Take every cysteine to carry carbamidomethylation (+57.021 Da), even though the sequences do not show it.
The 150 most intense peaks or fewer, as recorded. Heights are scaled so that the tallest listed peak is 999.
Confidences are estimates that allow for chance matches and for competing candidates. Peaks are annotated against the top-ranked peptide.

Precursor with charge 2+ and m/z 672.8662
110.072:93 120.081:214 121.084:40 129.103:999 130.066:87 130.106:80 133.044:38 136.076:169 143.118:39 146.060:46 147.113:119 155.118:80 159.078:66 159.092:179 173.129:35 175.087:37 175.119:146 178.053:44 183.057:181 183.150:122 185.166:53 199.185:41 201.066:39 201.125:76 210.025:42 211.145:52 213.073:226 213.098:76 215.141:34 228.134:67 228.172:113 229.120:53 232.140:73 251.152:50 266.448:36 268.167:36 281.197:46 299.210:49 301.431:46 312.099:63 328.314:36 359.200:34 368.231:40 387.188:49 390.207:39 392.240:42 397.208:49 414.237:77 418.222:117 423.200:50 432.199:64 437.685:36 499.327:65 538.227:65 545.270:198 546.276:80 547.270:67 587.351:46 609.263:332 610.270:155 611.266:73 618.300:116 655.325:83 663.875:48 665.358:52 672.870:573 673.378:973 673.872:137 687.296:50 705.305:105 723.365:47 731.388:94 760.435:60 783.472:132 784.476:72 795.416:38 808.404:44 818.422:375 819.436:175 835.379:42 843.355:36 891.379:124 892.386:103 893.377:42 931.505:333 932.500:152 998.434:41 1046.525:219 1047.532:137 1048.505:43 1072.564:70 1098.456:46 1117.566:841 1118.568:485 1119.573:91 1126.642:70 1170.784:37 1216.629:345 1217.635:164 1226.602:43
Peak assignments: 1117.566 y10, 672.870 prec^2, 1118.568 y10+i, 818.422 y7, 1216.629 y11, 931.505 y8, 1046.525 y9, 159.092 immonium W, 1217.635 y11+i, 932.500 y8+i, 175.119 y1, 1047.532 y9+i, 418.222 y3, 618.300 y5, 228.172 b2, 731.388 y6, 1119.573 y10+2i, 414.237 b4, 232.140 y2, 547.270 y4, 211.145 b2-17, 397.208 b4-17, 387.188 int ADIS, 299.210 b3, 663.875 prec-18^2, 281.197 b3-18
Best candidate: KVADISLAEWGR
Confidence in the match: 0.99
PTMs: none; Monoisotopic mass: 1343.7197 Da; Mass error: -1.4 ppm; Explained intensity: 40%; Bond coverage: 11 of 11; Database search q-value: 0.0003; Protein match: adenosylhomocysteinase (ahcy, Q803T5); Residues: 8-19; Neutral mass: 1343.718 Da

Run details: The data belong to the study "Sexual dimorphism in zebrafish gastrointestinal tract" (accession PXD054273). The sample under study is from Danio rerio. The sample: material: gastrointestinal tract. Digestion enzyme: trypsin. Acquisition details: instrument Q Exactive HF, fragmentation HCD.